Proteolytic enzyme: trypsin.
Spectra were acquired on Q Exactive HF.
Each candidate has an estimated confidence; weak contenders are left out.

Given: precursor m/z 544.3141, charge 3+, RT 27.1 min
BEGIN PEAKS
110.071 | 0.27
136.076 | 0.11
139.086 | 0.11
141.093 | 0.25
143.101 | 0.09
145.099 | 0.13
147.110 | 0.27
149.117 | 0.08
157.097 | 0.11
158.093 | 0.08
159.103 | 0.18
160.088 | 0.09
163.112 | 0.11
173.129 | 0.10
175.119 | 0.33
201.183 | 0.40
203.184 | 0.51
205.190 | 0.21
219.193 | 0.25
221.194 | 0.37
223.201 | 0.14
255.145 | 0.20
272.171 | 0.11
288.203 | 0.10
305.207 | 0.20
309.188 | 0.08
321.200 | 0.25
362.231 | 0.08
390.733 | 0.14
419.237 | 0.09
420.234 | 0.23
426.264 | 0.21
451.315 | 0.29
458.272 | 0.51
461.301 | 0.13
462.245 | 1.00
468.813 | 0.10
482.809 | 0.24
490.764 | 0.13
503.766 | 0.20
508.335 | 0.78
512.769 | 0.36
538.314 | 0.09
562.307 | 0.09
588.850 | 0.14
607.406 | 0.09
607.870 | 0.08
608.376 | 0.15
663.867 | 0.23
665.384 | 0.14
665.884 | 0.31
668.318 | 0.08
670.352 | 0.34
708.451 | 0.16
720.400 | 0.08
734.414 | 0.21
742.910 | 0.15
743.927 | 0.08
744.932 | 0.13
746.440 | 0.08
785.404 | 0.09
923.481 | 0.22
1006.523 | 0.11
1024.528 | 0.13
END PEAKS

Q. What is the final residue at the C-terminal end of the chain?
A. K, lysine.

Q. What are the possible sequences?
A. [+304.2054]-REAFDTVGK[+304.2054]
Confidence: 95%

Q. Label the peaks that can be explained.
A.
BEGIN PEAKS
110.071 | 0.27 [none]
136.076 | 0.11 [none]
139.086 | 0.11 [none]
141.093 | 0.25 [none]
143.101 | 0.09 [none]
145.099 | 0.13 [none]
147.110 | 0.27 [none]
149.117 | 0.08 [none]
157.097 | 0.11 [none]
158.093 | 0.08 [none]
159.103 | 0.18 [none]
160.088 | 0.09 [none]
163.112 | 0.11 [none]
173.129 | 0.10 [none]
175.119 | 0.33 [none]
201.183 | 0.40 [none]
203.184 | 0.51 [none]
205.190 | 0.21 [none]
219.193 | 0.25 [none]
221.194 | 0.37 [none]
223.201 | 0.14 [none]
255.145 | 0.20 [none]
272.171 | 0.11 [none]
288.203 | 0.10 [none]
305.207 | 0.20 [none]
309.188 | 0.08 [none]
321.200 | 0.25 [none]
362.231 | 0.08 [none]
390.733 | 0.14 [none]
419.237 | 0.09 [none]
420.234 | 0.23 [none]
426.264 | 0.21 [none]
451.315 | 0.29 [y1+]
458.272 | 0.51 [none]
461.301 | 0.13 [none]
462.245 | 1.00 [b5++]
468.813 | 0.10 [none]
482.809 | 0.24 [none]
490.764 | 0.13 [none]
503.766 | 0.20 [b6-H2O++]
508.335 | 0.78 [y2+]
512.769 | 0.36 [b6++]
538.314 | 0.09 [p-H2O+++]
562.307 | 0.09 [b7++]
588.850 | 0.14 [none]
607.406 | 0.09 [y3+]
607.870 | 0.08 [none]
608.376 | 0.15 [none]
663.867 | 0.23 [none]
665.384 | 0.14 [none]
665.884 | 0.31 [none]
668.318 | 0.08 [none]
670.352 | 0.34 [none]
708.451 | 0.16 [y4+]
720.400 | 0.08 [none]
734.414 | 0.21 [none]
742.910 | 0.15 [none]
743.927 | 0.08 [none]
744.932 | 0.13 [none]
746.440 | 0.08 [none]
785.404 | 0.09 [none]
923.481 | 0.22 [b5+]
1006.523 | 0.11 [b6-H2O+]
1024.528 | 0.13 [b6+]
END PEAKS